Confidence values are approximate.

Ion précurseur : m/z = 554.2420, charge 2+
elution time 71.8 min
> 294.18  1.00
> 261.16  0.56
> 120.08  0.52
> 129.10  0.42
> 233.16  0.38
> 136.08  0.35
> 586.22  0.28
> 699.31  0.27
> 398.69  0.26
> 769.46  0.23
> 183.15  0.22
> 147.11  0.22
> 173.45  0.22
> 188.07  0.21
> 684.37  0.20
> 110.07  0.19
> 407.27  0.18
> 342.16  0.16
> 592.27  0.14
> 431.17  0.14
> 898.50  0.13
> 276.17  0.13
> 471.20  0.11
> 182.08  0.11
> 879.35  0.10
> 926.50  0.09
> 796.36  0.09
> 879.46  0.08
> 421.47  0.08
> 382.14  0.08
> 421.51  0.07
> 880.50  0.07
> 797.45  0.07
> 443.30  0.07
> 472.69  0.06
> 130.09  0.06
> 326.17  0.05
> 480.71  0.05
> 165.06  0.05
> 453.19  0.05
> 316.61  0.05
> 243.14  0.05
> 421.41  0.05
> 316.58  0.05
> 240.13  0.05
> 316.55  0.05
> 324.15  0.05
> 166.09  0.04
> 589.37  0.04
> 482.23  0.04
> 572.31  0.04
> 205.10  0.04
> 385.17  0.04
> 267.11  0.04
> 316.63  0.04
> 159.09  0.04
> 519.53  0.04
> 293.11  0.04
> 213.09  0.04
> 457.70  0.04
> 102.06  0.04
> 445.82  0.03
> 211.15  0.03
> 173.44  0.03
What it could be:
- (-17.03)-QEAPIDEHW [99%]
Calculated monoisotopic mass: 1106.4669 Da | Explained intensity: 18% | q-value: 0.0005 | Protein match: Guanidinoacetate N-methyltransferase (GAMT, Q14353) | Location: 79-87 | Precursor neutral mass: 1106.469 Da
Assignments:
205.10 → y1
342.16 → y2
471.20 → y3
586.22 → y4
699.31 → y5
796.36 → y6
398.69 → y6^2
324.15 → y2-H2O
453.19 → y3-H2O
213.09 → a2
102.06 → immonium E
110.07 → immonium H
159.09 → immonium W

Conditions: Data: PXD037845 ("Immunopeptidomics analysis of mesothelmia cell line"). Taxonomy: Homo sapiens. Which protease was used? None; the peptides were measured undigested. Data acquired on Orbitrap Fusion.